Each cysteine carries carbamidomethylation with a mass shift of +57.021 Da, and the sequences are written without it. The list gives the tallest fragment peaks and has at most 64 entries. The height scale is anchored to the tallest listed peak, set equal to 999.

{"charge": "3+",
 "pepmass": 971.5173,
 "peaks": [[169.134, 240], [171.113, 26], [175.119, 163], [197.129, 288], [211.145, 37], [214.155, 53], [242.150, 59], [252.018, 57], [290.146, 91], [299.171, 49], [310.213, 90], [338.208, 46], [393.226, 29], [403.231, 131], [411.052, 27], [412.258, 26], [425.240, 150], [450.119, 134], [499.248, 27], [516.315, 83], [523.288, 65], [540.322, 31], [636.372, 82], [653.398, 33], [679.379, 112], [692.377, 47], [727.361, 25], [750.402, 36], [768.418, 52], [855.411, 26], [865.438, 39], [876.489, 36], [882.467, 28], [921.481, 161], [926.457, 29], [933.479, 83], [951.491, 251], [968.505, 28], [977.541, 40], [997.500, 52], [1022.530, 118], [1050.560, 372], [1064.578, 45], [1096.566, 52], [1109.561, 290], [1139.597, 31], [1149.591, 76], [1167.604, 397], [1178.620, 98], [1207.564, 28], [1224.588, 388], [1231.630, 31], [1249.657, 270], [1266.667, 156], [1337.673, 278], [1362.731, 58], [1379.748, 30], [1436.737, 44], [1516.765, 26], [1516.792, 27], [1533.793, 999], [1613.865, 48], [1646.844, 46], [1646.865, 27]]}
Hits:
1) QILGQLDGGS[+27.9949]VAVLPVIDSTNQYLLDR: high, 90%
Elemental formula: C128H210N34O43; Monoisotopic mass: 2911.5291 Da; Precursor error: +0.3 ppm; Explained intensity: 72%; Precursor neutral mass: 2911.530 Da; Order not fixed by the main ion series: Q1-I2, L3-G4, Q5-L6, D7-G9, N21-Q22
Interpreted peaks:
ion	m/z
internal PV-CO	169.134
internal LG	171.113
y1	175.119
internal PV	197.129
internal LP	211.145
a2	214.155
b2	242.150
y2	290.146
internal LGQ	299.171
internal VLP	310.213
b3-NH3	338.208
y3	403.231
b4	412.258
internal PVID	425.240
y4	516.315
b5-NH3	523.288
b6-NH3	636.372
b6	653.398
y5	679.379
b9-NH3	865.438
b9	882.467
y7	921.481
b10	997.500
y8	1022.530
b11	1096.566
y9	1109.561
b12-H2O	1149.591
b12	1167.604
y10-NH3	1207.564
y10	1224.588
b13	1266.667
y11	1337.673
b14-NH3	1362.731
b14	1379.748
y12	1436.737
y13-NH3	1516.765
y13	1533.793
y14	1646.865

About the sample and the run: Sample from Trypanosoma brucei. Conditions of this sample: material: cells; time: bloodstream form. The digesting enzyme was trypsin. What were the spectra measured on? Q Exactive. Note that fragments of known charge are reported as if singly charged.